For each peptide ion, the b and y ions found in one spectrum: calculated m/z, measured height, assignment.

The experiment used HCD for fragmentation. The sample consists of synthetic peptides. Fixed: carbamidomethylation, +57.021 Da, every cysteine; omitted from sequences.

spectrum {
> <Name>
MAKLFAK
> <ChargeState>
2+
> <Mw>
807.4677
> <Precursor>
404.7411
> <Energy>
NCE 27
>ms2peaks
(147.1128 m/z, 39) y1;
(203.0849 m/z, 24) b2;
(218.1499 m/z, 26) y2;
(303.7023 m/z, 16) y5++;
(331.1798 m/z, 7) b3;
(331.6884 m/z, 1) b6++;
(339.2209 m/z, 22) y6++;
(365.2183 m/z, 36) y3;
(444.2639 m/z, 15) b4;
(478.3024 m/z, 49) y4;
(591.3323 m/z, 10) b5;
(606.3973 m/z, 69) y5;
(662.3694 m/z, 12) b6;
(677.4344 m/z, 100) y6
}

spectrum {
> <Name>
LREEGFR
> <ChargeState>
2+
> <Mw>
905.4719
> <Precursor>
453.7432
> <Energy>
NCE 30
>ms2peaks
(175.1190 m/z, 65) y1;
(270.1924 m/z, 16) b2;
(322.1874 m/z, 2) y2;
(379.2088 m/z, 50) y3;
(397.2012 m/z, 21) y6++;
(399.2350 m/z, 14) b3;
(508.2514 m/z, 28) y4;
(528.2776 m/z, 39) b4;
(585.2991 m/z, 37) b5;
(637.2940 m/z, 100) y5;
(732.3675 m/z, 68) b6
}

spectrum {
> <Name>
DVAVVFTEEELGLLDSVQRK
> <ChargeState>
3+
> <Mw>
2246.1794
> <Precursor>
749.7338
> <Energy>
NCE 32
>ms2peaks
(147.1128 m/z, 5) y1;
(215.1026 m/z, 80) b2;
(286.1397 m/z, 100) b3;
(385.2082 m/z, 35) b4;
(431.2725 m/z, 4) y3;
(484.2766 m/z, 3) b5;
(617.3729 m/z, 28) y5;
(629.3617 m/z, 4) y11++;
(693.8830 m/z, 9) y12++;
(732.3926 m/z, 23) b7;
(732.3999 m/z, 23) y6;
(758.4043 m/z, 16) y13++;
(808.9282 m/z, 50) y14++;
(845.4839 m/z, 24) y7;
(882.4623 m/z, 91) y15++;
(931.9965 m/z, 96) y16++;
(958.5680 m/z, 12) y8;
(981.5308 m/z, 22) y17++;
(1015.5895 m/z, 56) y9;
(1017.0493 m/z, 45) y18++;
(1128.6736 m/z, 24) y10;
(1257.7162 m/z, 14) y11;
(1386.7587 m/z, 15) y12;
(1515.7941 m/z, 5) b14;
(1515.8013 m/z, 5) y13
}

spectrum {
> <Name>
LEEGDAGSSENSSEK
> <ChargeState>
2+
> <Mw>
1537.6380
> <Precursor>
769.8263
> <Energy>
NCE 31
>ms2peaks
(147.1128 m/z, 23) y1;
(243.1339 m/z, 82) b2;
(363.1874 m/z, 16) y3;
(372.1765 m/z, 14) b3;
(450.2195 m/z, 14) y4;
(544.2249 m/z, 12) b5;
(564.2624 m/z, 16) y5;
(693.3050 m/z, 18) y6;
(780.3370 m/z, 42) y7;
(867.3690 m/z, 26) y8;
(924.3905 m/z, 100) y9;
(995.4276 m/z, 47) y10;
(1110.4546 m/z, 23) y11;
(1167.4761 m/z, 63) y12;
(1296.5186 m/z, 52) y13
}